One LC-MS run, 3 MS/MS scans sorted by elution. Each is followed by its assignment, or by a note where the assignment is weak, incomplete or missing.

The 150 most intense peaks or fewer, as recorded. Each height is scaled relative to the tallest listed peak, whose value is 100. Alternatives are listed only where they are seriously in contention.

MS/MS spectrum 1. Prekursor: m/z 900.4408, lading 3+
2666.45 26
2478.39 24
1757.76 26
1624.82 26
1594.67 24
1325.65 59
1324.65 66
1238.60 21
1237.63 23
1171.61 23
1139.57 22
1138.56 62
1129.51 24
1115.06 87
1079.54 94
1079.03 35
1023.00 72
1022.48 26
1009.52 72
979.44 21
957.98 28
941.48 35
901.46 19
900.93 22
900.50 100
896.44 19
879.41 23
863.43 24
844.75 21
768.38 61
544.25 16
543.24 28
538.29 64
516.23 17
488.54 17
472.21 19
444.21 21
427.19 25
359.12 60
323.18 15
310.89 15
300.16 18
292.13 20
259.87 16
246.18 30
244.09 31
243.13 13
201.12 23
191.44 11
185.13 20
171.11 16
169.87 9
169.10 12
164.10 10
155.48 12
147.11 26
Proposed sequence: GGEDLALEYQNK(cam)SVELQTEYEVK - 70%
Explained peaks: 147.11 [y1+] | 246.18 [y2+] | 538.29 [y4+] | 768.38 [y6+] | 896.44 [y7+] | 1009.52 [y8+] | 1138.56 [y9+] | 1237.63 [y10+] | 1324.65 [y11+] | 957.98 [y15++] | 1022.48 [y16++] | 1079.03 [y17++] | 244.09 [b3+] | 359.12 [b4+] | 472.21 [b5+] | 543.24 [b6+] | 879.41 [y7-NH3+] | 444.21 [a5+] | 185.13 [internal LA] | 292.13 [internal YQ] | 544.25 [b6+ 13C] | 1139.57 [y9+ 13C] | 1325.65 [y11+ 13C]

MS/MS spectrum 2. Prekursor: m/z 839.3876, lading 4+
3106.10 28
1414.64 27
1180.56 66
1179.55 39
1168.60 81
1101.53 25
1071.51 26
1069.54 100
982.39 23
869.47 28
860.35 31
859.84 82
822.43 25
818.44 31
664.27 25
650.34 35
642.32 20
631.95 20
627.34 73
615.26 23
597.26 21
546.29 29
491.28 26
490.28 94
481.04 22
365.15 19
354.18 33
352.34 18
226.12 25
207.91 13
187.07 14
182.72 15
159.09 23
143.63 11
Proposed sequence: AAC(cam)FEHHESWAGN(deam)GYPQQLVAEEIHPFAR with an M+2 precursor - 85%
Modifications: carbamidomethylation on C3 and deamidation on N13 | Protein's organism: Bdellovibrio bacteriovorus | Residues whose order the peaks leave open: A1-E8, S9-Y15, P16-L19, A21-E22, E23-I24, P26-R29
Explained peaks: 490.28 [y4+] | 627.34 [y5+] | 869.47 [y7+] | 1069.54 [y9+] | 1168.60 [y10+] | 982.39 [b8+] | 859.84 [b15++] | 226.12 [internal PQ] | 354.18 [internal PQQ] | 159.09 [imm. W] | 491.28 [y4+ 13C] | 860.35 [b15++ 13C]

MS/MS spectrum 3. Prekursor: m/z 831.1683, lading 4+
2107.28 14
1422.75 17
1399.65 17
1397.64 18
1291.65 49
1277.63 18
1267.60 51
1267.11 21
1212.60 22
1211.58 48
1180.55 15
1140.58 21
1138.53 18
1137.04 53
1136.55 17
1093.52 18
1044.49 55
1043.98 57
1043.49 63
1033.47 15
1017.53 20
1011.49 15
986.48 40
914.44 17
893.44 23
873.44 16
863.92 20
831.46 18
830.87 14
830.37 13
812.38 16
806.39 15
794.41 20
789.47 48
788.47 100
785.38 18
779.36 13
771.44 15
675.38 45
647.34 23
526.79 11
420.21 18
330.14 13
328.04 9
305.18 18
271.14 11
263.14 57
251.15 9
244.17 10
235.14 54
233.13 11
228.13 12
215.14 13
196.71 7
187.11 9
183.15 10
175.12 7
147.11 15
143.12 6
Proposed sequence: KLYVGNLPYSVDDEALHQHFAQFGAVDSAK with an M+2 precursor - 90%
Modifications: none | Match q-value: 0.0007 | Residues whose order the peaks leave open: K1-N6, S10-V11, D12-E14, A15-Q18, F20-Q22, G24-V26, S28-A29
Explained peaks: 147.11 [y1+] | 305.18 [y3+] | 420.21 [y4+] | 647.34 [y7+] | 794.41 [y8+] | 1140.58 [y11+] | 1277.63 [y12+] | 863.92 [y16++] | 1043.49 [y19++] | 1136.55 [y21++] | 812.38 [y22+++] | 675.38 [b6+] | 788.47 [b7+] | 1399.65 [y26-H2O++] | 771.44 [b7-NH3+] | 228.13 [internal GAV] | 271.14 [internal VGN] | 789.47 [b7+ 13C] | 1043.98 [y19++ 13C] | 1044.49 [y19++ 13C2] | 1137.04 [y21++ 13C]

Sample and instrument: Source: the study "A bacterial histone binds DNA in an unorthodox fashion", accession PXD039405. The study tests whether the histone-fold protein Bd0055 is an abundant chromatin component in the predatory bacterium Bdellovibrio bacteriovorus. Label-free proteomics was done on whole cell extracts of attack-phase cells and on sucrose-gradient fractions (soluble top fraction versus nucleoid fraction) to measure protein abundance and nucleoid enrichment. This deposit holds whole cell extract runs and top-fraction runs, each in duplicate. The sample: organism: Bdellovibrio bacteriovorus; material: cells; extract: whole cell extract; method: Q Exactive, HCD, 120 min gradient. Proteins were cut into peptides with trypsin. Fragmentation type: HCD.